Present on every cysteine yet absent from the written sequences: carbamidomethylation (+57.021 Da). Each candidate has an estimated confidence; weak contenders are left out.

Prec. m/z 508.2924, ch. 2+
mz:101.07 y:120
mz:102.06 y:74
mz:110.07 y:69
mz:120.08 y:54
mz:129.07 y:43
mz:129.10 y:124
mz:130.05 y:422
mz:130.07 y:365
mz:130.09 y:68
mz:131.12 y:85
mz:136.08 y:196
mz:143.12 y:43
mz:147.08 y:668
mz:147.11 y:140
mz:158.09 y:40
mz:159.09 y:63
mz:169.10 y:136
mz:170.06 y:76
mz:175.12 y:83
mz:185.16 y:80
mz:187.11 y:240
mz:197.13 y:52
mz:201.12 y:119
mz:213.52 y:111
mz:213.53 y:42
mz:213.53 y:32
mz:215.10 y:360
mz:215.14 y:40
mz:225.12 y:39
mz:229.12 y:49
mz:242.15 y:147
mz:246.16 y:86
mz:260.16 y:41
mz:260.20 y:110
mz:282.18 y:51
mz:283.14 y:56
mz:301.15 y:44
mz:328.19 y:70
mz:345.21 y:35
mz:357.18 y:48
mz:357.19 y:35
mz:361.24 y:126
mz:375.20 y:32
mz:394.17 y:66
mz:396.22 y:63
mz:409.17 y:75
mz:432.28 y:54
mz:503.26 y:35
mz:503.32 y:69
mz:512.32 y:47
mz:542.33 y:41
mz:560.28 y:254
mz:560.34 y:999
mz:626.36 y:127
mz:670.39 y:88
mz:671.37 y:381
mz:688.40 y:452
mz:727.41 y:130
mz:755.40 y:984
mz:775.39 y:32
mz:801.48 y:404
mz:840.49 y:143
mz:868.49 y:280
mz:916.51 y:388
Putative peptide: VDIQGAATLK - 0.99
Modified residues: none
Error: -0.7 ppm
Intensity explained: 43%
Bonds covered: 9 of 9
Order not fixed by the main ion series: none
Labelled peaks:
mz:101.07 y:120 id:imm Q
mz:102.06 y:74 id:?
mz:110.07 y:69 id:?
mz:120.08 y:54 id:?
mz:129.07 y:43 id:?
mz:129.10 y:124 id:y1-H2O
mz:130.05 y:422 id:?
mz:130.07 y:365 id:?
mz:130.09 y:68 id:y1-NH3
mz:131.12 y:85 id:?
mz:136.08 y:196 id:?
mz:143.12 y:43 id:?
mz:147.08 y:668 id:?
mz:147.11 y:140 id:y1
mz:158.09 y:40 id:?
mz:159.09 y:63 id:?
mz:169.10 y:136 id:?
mz:170.06 y:76 id:?
mz:175.12 y:83 id:?
mz:185.16 y:80 id:?
mz:187.11 y:240 id:a2
mz:197.13 y:52 id:?
mz:201.12 y:119 id:?
mz:213.52 y:111 id:?
mz:213.53 y:42 id:?
mz:213.53 y:32 id:?
mz:215.10 y:360 id:b2
mz:215.14 y:40 id:?
mz:225.12 y:39 id:?
mz:229.12 y:49 id:?
mz:242.15 y:147 id:?
mz:246.16 y:86 id:?
mz:260.16 y:41 id:?
mz:260.20 y:110 id:y2
mz:282.18 y:51 id:?
mz:283.14 y:56 id:?
mz:301.15 y:44 id:int. GAAT
mz:328.19 y:70 id:b3
mz:345.21 y:35 id:?
mz:357.18 y:48 id:int. DIQ
mz:357.19 y:35 id:?
mz:361.24 y:126 id:y3
mz:375.20 y:32 id:?
mz:394.17 y:66 id:?
mz:396.22 y:63 id:?
mz:409.17 y:75 id:?
mz:432.28 y:54 id:y4
mz:503.26 y:35 id:?
mz:503.32 y:69 id:y5
mz:512.32 y:47 id:?
mz:542.33 y:41 id:y6-H2O
mz:560.28 y:254 id:?
mz:560.34 y:999 id:y6
mz:626.36 y:127 id:?
mz:670.39 y:88 id:y7-H2O
mz:671.37 y:381 id:y7-NH3
mz:688.40 y:452 id:y7
mz:727.41 y:130 id:?
mz:755.40 y:984 id:?
mz:775.39 y:32 id:?
mz:801.48 y:404 id:y8
mz:840.49 y:143 id:?
mz:868.49 y:280 id:?
mz:916.51 y:388 id:y9

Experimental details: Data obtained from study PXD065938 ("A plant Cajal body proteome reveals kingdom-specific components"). The sample was taken from Nicotiana benthamiana. Conditions of this sample: material: leaf; extract: streptavidin-enriched biotinylated proteins; treatment: biotin labelling; method: Q Exactive HF, top7; pooled peak list. The proteins had been digested by trypsin. Where isotope peaks gave a fragment's charge, it was converted to its singly charged m/z.